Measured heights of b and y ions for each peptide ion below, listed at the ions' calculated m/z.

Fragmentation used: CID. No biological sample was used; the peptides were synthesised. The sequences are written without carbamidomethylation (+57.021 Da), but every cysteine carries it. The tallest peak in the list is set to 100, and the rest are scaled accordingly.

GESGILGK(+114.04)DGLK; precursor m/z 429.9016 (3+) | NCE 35
159.113|4.00 y3++ / 187.071|10.00 b2+ / 274.103|1.00 b3+ / 317.218|3.00 y3+ / 337.695|2.00 y5++ /
366.206|11.00 y6++ / 422.748|4.00 y7++ / 432.245|1.00 y4+ / 444.209|1.00 b5+ / 479.290|1.00 y8++ /
507.801|6.00 y9++ / 551.317|100.00 y10++ / 557.293|1.00 b6+ / 731.405|3.00 y6+

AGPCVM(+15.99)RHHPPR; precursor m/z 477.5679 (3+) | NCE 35
175.119|9.09 y1+ / 226.119|2.27 b3+ / 253.645|13.64 y4++ / 272.172|2.27 y2+ / 369.224|70.47 y3+ /
400.225|100.00 y6++ / 463.210|31.82 b8++ / 506.283|15.91 y4+ / 523.277|15.91 y8++ / 531.740|45.47 b9++ /
603.293|13.64 y9++ / 628.792|2.27 b11++ / 643.342|6.82 y5+ / 651.819|27.29 y10++ / 680.330|4.55 y11++ /
925.413|9.09 b8+

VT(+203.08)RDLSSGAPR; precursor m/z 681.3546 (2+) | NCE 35
244.135|4.00 y5++ / 272.172|18.01 y2+ / 287.651|1.00 y6++ / 343.209|11.00 y3+ / 400.230|24.00 y4+ /
401.706|3.00 y8++ / 479.757|23.00 y9++ / 481.743|1.00 b7++ / 487.262|15.00 y5+ / 545.772|2.00 b9++ /
560.304|6.00 b3+ / 574.294|23.00 y6+ / 631.820|26.00 y10++ / 675.331|73.00 b4+ / 687.378|100.00 y7+ /
788.415|8.00 b5+ / 802.405|46.00 y8+ / 875.447|3.00 b6+ / 958.506|2.00 y9+ / 962.479|9.00 b7+ /
1019.500|13.00 b8+ / 1090.537|38.99 b9+ / 1187.590|13.00 b10+

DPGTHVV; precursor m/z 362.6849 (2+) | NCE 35
118.086|6.00 y1+ / 213.087|23.00 b2+ / 217.155|6.00 y2+ / 270.108|6.00 b3+ / 304.145|18.01 b6++ /
305.171|56.01 y6++ / 354.214|100.00 y3+ / 371.156|2.00 b4+ / 455.261|10.00 y4+ / 508.215|11.00 b5+ /
512.283|68.99 y5+ / 607.283|14.00 b6+ / 609.336|1.00 y6+

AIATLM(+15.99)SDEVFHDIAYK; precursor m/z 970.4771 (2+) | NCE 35
310.176|13.00 y2+ / 357.213|8.00 b4+ / 381.213|34.01 y3+ / 470.297|6.00 b5+ / 494.297|34.01 y4+ /
609.324|37.99 y5+ / 617.333|8.00 b6+ / 618.798|1.00 y10++ / 662.314|3.00 y11++ / 704.365|14.00 b7+ /
723.832|13.00 b13++ / 735.832|22.00 y12++ / 746.383|58.98 y6+ / 780.374|5.00 b14++ / 792.374|18.99 y13++ /
815.893|4.00 b15++ / 819.392|16.00 b8+ / 842.898|81.01 y14++ / 878.417|100.00 y15++ / 893.452|96.00 y7+ /
897.424|4.00 b16++ / 934.959|7.00 y16++ / 948.434|14.00 b9+ / 992.520|38.99 y8+ / 1047.503|13.00 b10+ /
1121.563|52.98 y9+ / 1194.571|7.00 b11+ / 1236.589|37.99 y10+ / 1323.622|95.02 y11+ / 1331.630|25.00 b12+ /
1446.657|37.01 b13+ / 1470.657|64.01 y12+ / 1559.741|40.99 b14+ / 1583.741|16.00 y13+ / 1630.778|33.01 b15+ /
1684.789|6.00 y14+ / 1755.826|4.00 y15+ / 1793.841|15.00 b16+

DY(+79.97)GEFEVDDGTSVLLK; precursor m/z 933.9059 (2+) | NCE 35
359.064|17.00 b2+ / 373.281|16.00 y3+ / 416.085|8.00 b3+ / 416.742|6.00 y8++ / 472.349|8.00 y4+ /
474.256|9.00 y9++ / 523.790|5.00 y10++ / 545.128|21.00 b4+ / 559.381|18.99 y5+ / 588.311|8.00 y11++ /
660.429|21.00 y6+ / 661.846|8.00 y12++ / 692.196|20.00 b5+ / 717.451|35.01 y7+ / 726.367|15.00 y13++ /
821.239|47.00 b6+ / 832.477|43.99 y8+ / 876.392|33.01 y15++ / 920.307|89.99 b7+ / 947.504|100.00 y9+ /
1035.334|27.00 b8+ / 1046.573|77.98 y10+ / 1150.361|18.99 b9+ / 1175.615|64.99 y11+ / 1207.383|14.00 b10+ /
1308.430|15.00 b11+ / 1322.684|64.01 y12+ / 1395.462|6.00 b12+ / 1451.726|7.00 y13+ / 1494.531|12.00 b13+ /
1508.748|13.00 y14+ / 1607.615|11.00 b14+ / 1720.699|15.00 b15+

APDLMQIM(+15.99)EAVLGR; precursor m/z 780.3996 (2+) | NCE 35
232.140|12.00 y2+ / 284.124|14.00 b3+ / 345.224|39.99 y3+ / 397.208|17.00 b4+ / 444.293|31.01 y4+ /
452.750|16.00 y8++ / 515.330|25.00 y5+ / 516.779|6.00 y9++ / 528.249|20.00 b5+ / 582.299|4.00 y10++ /
638.841|7.00 y11++ / 644.373|32.01 y6+ / 656.307|27.00 b6+ / 696.355|3.00 y12++ / 744.881|41.99 y13++ /
769.391|24.00 b7+ / 791.408|58.01 y7+ / 904.492|75.98 y8+ / 916.427|11.00 b8+ / 1032.551|100.00 y9+ /
1045.469|13.00 b9+ / 1116.506|18.99 b10+ / 1163.591|66.02 y10+ / 1215.575|35.01 b11+ / 1276.675|13.00 y11+ /
1328.659|24.00 b12+ / 1385.680|4.00 b13+ / 1391.702|12.00 y12+

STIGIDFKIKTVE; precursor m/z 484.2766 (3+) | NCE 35
189.087|10.00 b2+ / 302.171|1.00 b3+ / 359.193|2.00 b4+ / 431.737|2.00 b8++ / 432.763|62.99 y7++ /
472.277|9.00 b5+ / 476.271|2.00 y4+ / 490.277|1.00 y8++ / 546.819|3.00 y9++ / 552.327|2.00 b10++ /
575.329|49.00 y10++ / 587.304|3.00 b6+ / 589.356|4.00 y5+ / 631.871|100.00 y11++ / 652.385|3.00 b12++ /
682.395|4.00 y12++

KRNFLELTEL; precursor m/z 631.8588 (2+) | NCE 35
261.145|2.00 y2+ / 362.192|4.00 y3+ / 394.724|2.00 b6++ / 399.246|1.00 b3+ / 451.266|8.00 b7++ /
475.276|4.00 y4+ / 501.790|18.99 b8++ / 546.315|3.00 b4+ / 566.311|100.00 b9++ / 604.319|4.00 y5+ /
659.399|14.00 b5+ / 788.441|25.00 b6+ / 901.525|28.00 b7+ / 1002.573|11.00 b8+ / 1131.616|2.00 b9+ /
1134.615|2.00 y9+

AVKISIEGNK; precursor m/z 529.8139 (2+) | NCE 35
171.113|2.00 b2+ / 261.156|3.00 y2+ / 299.208|5.00 b3+ / 318.177|13.00 y3+ / 412.292|27.00 b4+ /
444.761|100.00 y8++ / 447.220|6.00 y4+ / 456.761|1.00 b9++ / 494.295|9.00 y9++ / 499.324|5.00 b5+ /
560.304|7.00 y5+ / 612.408|4.00 b6+ / 647.336|60.01 y6+ / 741.451|5.00 b7+ / 760.420|58.98 y7+ /
888.515|17.00 y8+ / 912.515|3.00 b9+

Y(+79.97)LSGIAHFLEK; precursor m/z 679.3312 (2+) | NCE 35
276.155|12.00 y2+ / 357.121|28.00 b2+ / 372.706|14.00 y6++ / 389.239|11.00 y3+ / 411.681|5.00 b7++ /
429.248|7.00 y7++ / 444.153|13.00 b3+ / 457.758|6.00 y8++ / 485.215|6.00 b8++ / 501.174|100.00 b4+ /
536.308|35.01 y4+ / 541.757|15.00 b9++ / 557.816|21.00 y10++ / 606.278|20.00 b10++ / 614.259|33.01 b5+ /
673.367|26.00 y5+ / 744.404|73.00 y6+ / 822.355|23.00 b7+ / 857.488|11.00 y7+ / 914.509|28.00 y8+ /
969.423|16.00 b8+ / 1001.541|35.01 y9+ / 1082.507|20.00 b9+ / 1114.625|7.00 y10+ / 1211.550|33.01 b10+

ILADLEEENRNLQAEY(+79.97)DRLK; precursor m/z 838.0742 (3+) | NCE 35
298.213|2.00 b3+ / 413.239|7.00 b4+ / 416.298|7.00 y3+ / 487.721|8.00 y7++ / 526.324|4.00 b5+ /
531.325|3.00 y4+ / 551.750|2.00 y8++ / 592.301|7.00 b10++ / 608.292|6.00 y9++ / 649.323|16.00 b11++ /
655.366|4.00 b6+ / 665.314|5.00 y10++ / 705.865|12.00 b12++ / 743.364|7.00 y11++ / 769.894|12.00 b13++ /
774.355|16.00 y5+ / 784.409|4.00 b7+ / 800.386|42.99 y12++ / 805.413|52.00 b14++ / 864.907|4.00 y13++ /
869.934|3.00 b15++ / 903.397|14.00 y6+ / 913.451|3.00 b8+ / 929.428|18.01 y14++ / 974.434|37.99 y7+ /
991.449|2.00 b16++ / 993.949|16.00 y15++ / 1027.494|1.00 b9+ / 1048.962|3.00 b17++ / 1050.491|28.00 y16++ /
1102.493|5.00 y8+ / 1108.005|27.00 y17++ / 1127.013|7.00 b18++ / 1143.524|100.00 y18++ / 1183.595|15.00 b10+ /
1200.066|11.00 y19++ / 1215.577|2.00 y9+ / 1297.638|4.00 b11+ / 1329.620|1.00 y10+ / 1410.722|8.00 b12+ /
1538.781|3.00 b13+